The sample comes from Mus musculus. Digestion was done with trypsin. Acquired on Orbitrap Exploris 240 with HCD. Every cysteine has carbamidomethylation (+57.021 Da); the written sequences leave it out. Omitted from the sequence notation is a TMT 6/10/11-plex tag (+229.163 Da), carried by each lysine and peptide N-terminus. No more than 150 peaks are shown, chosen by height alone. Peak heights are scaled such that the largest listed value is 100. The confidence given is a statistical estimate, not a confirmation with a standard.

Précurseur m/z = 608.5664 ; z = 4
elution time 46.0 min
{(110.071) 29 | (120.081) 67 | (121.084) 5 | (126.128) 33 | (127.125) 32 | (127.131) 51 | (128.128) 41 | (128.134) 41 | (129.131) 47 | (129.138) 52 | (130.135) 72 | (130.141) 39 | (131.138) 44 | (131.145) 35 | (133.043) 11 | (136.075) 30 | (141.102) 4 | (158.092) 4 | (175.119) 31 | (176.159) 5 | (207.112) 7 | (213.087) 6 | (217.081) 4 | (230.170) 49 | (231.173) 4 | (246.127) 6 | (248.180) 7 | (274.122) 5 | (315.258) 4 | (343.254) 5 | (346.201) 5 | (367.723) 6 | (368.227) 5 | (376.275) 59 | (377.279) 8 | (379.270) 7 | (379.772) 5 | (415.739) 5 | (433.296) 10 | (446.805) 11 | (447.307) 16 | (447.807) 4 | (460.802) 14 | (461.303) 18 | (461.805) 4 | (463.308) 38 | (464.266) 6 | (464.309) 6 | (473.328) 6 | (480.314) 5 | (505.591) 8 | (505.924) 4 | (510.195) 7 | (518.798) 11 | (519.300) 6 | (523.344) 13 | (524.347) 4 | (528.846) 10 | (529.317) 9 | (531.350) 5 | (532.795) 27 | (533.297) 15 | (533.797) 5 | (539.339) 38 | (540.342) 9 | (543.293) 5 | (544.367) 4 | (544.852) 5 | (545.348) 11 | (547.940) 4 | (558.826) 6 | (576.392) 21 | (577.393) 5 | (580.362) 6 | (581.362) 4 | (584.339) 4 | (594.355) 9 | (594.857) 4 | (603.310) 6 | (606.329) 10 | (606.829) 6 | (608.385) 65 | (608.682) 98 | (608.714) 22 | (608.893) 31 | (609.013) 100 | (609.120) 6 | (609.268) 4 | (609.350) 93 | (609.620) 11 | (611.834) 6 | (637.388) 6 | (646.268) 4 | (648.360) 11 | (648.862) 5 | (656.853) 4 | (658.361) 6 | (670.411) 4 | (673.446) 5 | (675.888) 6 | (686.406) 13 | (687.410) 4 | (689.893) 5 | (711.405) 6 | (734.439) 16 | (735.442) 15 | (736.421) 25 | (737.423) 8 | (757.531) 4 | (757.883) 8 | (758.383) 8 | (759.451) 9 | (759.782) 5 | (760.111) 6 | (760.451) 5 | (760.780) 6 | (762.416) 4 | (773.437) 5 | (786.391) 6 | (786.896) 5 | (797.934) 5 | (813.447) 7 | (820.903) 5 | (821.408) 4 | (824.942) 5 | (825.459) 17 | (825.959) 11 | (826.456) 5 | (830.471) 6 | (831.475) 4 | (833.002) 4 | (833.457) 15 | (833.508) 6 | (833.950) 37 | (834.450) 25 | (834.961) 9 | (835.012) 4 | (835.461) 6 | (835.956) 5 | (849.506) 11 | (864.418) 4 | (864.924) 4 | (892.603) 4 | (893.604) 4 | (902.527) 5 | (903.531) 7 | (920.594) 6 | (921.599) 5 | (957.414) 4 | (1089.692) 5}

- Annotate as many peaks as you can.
  110.071 is Imm-H, 120.081 is Imm-F, 121.084 is Imm-F isotope, 126.128 is reporter ion, 127.125 is reporter ion, 127.131 is reporter ion, 128.128 is reporter ion, 128.134 is reporter ion, 129.131 is reporter ion, 129.138 is reporter ion, 130.135 is reporter ion, 130.141 is reporter ion, 131.138 is reporter ion, 131.145 is reporter ion, 136.075 is Imm-Y, 230.170 is tag ion, 231.173 is tag ion isotope, 376.275 is y1, 377.279 is y1 isotope, 415.739 is b5 2+, 464.266 is b6 2+, 505.591 is b11 3+, 505.924 is b11 3+ isotope, 532.795 is b7 2+, 533.297 is b7 2+ isotope, 533.797 is b7 2+ 2nd isotope, 539.339 is y2, 540.342 is y2 isotope, 606.329 is b8 2+, 606.829 is b8 2+ isotope, 656.853 is b9 2+, 686.406 is y3, 687.410 is y3 isotope, 757.883 is b11 2+, 758.383 is b11 2+ isotope, 773.437 is y4, 786.391 is b12 2+, 786.896 is b12 2+ isotope, 813.447 is b5-NH3, 820.903 is b13-H2O 2+, 821.408 is b13-H2O 2+ isotope, 830.471 is b5, 831.475 is b5 isotope, 864.418 is b14-H2O 2+, 864.924 is b14-H2O 2+ isotope

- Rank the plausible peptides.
  FRPAEPHFTSDGSSFYK (99%)

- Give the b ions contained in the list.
  b5, b6, b7, b8, b9, b11 and b12.